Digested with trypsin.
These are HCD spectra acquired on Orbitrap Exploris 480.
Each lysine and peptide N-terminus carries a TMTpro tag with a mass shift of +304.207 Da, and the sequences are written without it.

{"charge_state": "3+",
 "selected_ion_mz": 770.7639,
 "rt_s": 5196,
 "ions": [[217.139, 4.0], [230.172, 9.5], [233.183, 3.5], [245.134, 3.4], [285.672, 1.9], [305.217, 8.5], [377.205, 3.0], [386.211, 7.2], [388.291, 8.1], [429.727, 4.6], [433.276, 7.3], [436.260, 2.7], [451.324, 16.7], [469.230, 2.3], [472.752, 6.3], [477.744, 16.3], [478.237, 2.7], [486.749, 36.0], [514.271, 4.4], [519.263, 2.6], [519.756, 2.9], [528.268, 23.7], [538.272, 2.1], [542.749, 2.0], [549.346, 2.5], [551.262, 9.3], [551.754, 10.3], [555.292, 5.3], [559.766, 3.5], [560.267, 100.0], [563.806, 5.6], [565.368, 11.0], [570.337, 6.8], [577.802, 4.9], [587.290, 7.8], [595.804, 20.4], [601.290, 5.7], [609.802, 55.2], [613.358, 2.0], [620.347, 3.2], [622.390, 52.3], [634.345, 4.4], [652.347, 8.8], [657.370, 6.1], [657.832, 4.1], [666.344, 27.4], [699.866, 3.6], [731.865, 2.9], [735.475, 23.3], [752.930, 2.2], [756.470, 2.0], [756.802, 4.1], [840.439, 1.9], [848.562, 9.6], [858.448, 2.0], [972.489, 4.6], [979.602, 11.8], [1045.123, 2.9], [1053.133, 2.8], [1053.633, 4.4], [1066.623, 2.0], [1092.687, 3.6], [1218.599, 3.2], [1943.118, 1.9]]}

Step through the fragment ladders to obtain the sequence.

At charge 3+, a precursor m/z of 770.7639 gives a neutral mass of 2309.270 Da.

y series read C-terminus first; origin at water plus a proton (19.018):
y1 451.324: +432.306 = K(+304.21)
y2 565.368: +114.044 = N
y3 622.390: +57.022 = G
y4 735.475: +113.085 = L/I
y5 848.562: +113.087 = L/I
y6 979.602: +131.040 = M
y7 1092.687: +113.085 = L/I
Mass difference, last y ion to MH+: 1217.59 = a stretch of undetermined residues

b series, read from the N-terminus, beginning at a proton (1.007):
b1 433.276: +432.269 = Q with the terminal +304.21
b2 570.337: +137.061 = H
b3 657.370: +87.033 = S
b5 858.448: +201.078 = possibly N + S (order not shown)
b6 972.489: +114.041 = N
b8 1218.599: +246.110 = possibly M(+15.99) + V (order not shown)

The steps fix QHS[gap 201.078]N[gap 246.110]LMLLGNK, where a mass stands for residues that they leave open. Read L as L or I.

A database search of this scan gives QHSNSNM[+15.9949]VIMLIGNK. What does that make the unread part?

201.078 Da is NS, whose residues add up to 201.075.
246.110 Da is M[+15.9949]V, whose residues add up to 246.104.
Its calculated mass is 2309.248 Da, and the precursor gives 2309.270.

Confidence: high
Fragment matches:
ion	m/z
b7++	560.27
b8++	609.80
y3	622.39
b6++	486.75
b9++	666.34
y4	735.48
y1	451.32
b6-H2O++	477.74
y6	979.60
y2	565.37
b7-NH3++	551.75
y5	848.56
b7-H2O++	551.26
cleaved tag	305.22
b1	433.28
b4++	386.21
b2	570.34
b3	657.37
b8-NH3++	601.29
b6	972.49
b5++	429.73
b9-NH3++	657.83
int IM-CO	217.14
y7	1092.69
int IM	245.13
b8	1218.60
b4-H2O++	377.21
b10++	731.87
b6-NH3++	478.24
b5	858.45
b5-H2O	840.44
b2++	285.67